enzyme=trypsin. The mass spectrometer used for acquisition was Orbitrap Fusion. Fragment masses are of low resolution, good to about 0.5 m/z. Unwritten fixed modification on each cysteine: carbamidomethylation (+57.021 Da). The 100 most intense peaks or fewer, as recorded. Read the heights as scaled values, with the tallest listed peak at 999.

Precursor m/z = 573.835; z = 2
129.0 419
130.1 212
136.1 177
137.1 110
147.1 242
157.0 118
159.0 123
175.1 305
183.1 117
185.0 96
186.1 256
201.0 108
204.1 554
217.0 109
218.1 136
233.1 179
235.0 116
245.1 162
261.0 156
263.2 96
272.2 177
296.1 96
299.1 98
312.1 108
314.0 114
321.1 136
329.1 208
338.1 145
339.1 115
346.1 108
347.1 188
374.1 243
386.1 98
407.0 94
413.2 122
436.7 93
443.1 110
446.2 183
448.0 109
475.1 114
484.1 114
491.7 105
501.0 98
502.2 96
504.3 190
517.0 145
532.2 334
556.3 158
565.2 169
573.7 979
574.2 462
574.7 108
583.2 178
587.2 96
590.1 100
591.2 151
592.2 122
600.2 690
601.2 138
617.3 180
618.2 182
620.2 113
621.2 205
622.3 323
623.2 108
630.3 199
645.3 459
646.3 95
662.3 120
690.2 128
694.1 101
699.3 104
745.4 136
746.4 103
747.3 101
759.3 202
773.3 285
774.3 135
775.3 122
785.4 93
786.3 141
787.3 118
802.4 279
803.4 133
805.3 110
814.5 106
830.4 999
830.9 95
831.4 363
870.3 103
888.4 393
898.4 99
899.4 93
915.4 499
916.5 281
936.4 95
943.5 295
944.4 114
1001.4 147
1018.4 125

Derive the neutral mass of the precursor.
The neutral mass is 1145.655 Da, from (m/z − 1.00728) × 2.

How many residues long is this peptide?
Peptide length = 10 residues.

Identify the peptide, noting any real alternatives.
RDFLIQGLGK (secure)

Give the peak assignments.
mz,ion
129.0,a1 or y1-H2O
147.1,y1
186.1,y2-H2O
204.1,y2
272.2,b2
299.1,y3-H2O
374.1,y4
502.2,y5
532.2,b4
645.3,b5
646.3,b5 iso1
773.3,b6
774.3,b6 iso1
830.4,b7
943.5,b8
944.4,b8 iso1

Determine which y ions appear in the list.
y1, y2, y4 and y5.

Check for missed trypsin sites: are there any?
1 skipped, after R1.

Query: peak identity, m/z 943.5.
The peak at m/z 943.5 is assigned to b8, which represents the first 8 residues (RDFLIQGL), charge 1+.